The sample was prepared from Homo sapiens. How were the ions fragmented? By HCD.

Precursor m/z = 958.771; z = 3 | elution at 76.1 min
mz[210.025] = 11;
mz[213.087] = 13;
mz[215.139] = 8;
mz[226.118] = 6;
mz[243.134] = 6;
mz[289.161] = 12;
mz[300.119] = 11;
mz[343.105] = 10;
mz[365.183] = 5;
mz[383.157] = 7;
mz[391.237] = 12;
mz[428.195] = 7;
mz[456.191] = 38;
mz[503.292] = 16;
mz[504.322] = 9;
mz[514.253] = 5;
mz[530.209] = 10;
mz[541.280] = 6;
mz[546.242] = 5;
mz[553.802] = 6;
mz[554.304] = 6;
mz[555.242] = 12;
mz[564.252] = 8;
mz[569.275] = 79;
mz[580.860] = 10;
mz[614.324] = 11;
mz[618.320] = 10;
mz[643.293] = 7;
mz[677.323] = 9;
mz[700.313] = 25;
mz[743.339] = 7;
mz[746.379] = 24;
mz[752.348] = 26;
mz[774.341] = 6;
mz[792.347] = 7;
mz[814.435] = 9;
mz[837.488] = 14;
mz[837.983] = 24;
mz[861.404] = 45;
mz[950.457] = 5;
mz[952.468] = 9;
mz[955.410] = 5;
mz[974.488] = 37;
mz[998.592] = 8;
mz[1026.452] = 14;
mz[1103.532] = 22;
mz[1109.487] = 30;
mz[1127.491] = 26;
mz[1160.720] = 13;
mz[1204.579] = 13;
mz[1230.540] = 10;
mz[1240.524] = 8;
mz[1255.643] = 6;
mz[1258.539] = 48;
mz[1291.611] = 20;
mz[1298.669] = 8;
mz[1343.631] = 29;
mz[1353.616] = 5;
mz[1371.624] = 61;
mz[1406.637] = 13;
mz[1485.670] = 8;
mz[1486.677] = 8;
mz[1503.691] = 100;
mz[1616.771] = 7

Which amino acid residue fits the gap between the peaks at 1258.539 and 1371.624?
The observed gap, 113.085, agrees with the residue mass of leucine or isoleucine (L/I), 113.084.

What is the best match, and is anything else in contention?
ELYRN(+0.98)DYATMLPDSTEIDQDTINR (0.99)

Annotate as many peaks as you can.
ion	m/z
y(13)	1503.69
b(11)	1371.62
b(10)	1258.54
y(7)	861.40
y(8)	974.49
b(9)-H2O	1109.49
a(11)	1343.63
y(13)^2	752.35
b(9)	1127.49
y(6)	746.38
y(9)	1103.53
y(11)	1291.61
y(4)	503.29
b(8)	1026.45
internal-PD	213.09
y(12)	1406.64
y(10)	1204.58
b(9)-H2O^2	555.24
y(2)	289.16
internal-PDS	300.12
internal-PDSTE	530.21
y(5)	618.32
a(10)	1230.54
b(5)	677.32
b(9)^2	564.25
a(2)	215.14
b(10)-H2O	1240.52
y(13)-H2O isotope	1486.68
y(13)-H2O	1485.67
y(13)-H2O^2	743.34
b(6)	792.35
internal-PDSTEI	643.29
y(14)	1616.77
b(2)	243.13
b(6)-H2O	774.34
b(11)-H2O	1353.62
b(7)	955.41
y(6)-NH3^2	365.18

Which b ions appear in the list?
b2, b5, b6, b7, b8, b9, b10 and b11.

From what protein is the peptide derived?
Collagen alpha-2(VI) chain (COL6A2, P12110), residues 210 to 233.

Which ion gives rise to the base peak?
m/z 1503.691 = y(13); the last 13 residues (PDSTEIDQDTINR), charge 1+.

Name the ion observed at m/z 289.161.
You are looking at y(2) at m/z 289.161, which corresponds to the last 2 residues (NR), charge 1+.